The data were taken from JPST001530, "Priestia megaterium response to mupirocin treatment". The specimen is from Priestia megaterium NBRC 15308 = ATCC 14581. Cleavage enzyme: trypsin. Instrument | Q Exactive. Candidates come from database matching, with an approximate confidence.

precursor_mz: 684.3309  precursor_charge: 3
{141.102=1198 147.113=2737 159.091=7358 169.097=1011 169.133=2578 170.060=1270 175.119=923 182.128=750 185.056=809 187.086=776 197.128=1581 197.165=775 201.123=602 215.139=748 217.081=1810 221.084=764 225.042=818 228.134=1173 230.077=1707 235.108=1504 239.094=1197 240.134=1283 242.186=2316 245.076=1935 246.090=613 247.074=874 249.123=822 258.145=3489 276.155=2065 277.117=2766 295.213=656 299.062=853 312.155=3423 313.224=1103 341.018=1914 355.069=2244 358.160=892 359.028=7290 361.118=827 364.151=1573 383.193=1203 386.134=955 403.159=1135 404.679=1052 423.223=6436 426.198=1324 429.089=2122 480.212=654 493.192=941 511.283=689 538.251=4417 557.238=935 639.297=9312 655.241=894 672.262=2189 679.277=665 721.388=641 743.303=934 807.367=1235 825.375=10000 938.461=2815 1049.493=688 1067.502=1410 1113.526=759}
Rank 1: LKAPVDNMDELWTDFEK - high
PTMs: none; Mass error: -0.4 ppm; Protein: Luciferase oxidoreductase, group 1 family protein (BG04_5101, A0A0B6AQ04); Protein positions: 260-276; Neutral mass: 2049.971 Da
Peak annotations:
147.113 → y1 +K
276.155 → y2 +E
423.223 → y3 +F
538.251 → y4 +D
639.297 → y5 +T
825.375 → y6 +W
938.461 → y7 +L
1067.502 → y8 +E
242.186 → b2 +LK
313.224 → b3 +A
1113.526 → b10
258.145 → y2-H2O
807.367 → y6-H2O
404.679 → y6-NH3++
1049.493 → y8-H2O
295.213 → b3-H2O
197.128 → b4-NH3++
721.388 → b7-NH3
141.102 → internal AP-CO
169.097 → internal AP
217.081 → internal TD
230.077 → internal DN
245.076 → internal DE
246.090 → internal NM
247.074 → internal MD
249.123 → internal FE-CO
277.117 → internal FE
312.155 → internal PVD
358.160 → internal DEL
361.118 → internal DNM
364.151 → internal TDF
383.193 → internal APVD
403.159 → internal WTD
426.198 → internal PVDN
493.192 → internal TDFE
557.238 → internal PVDNM
672.262 → internal PVDNMD
159.091 → imm. W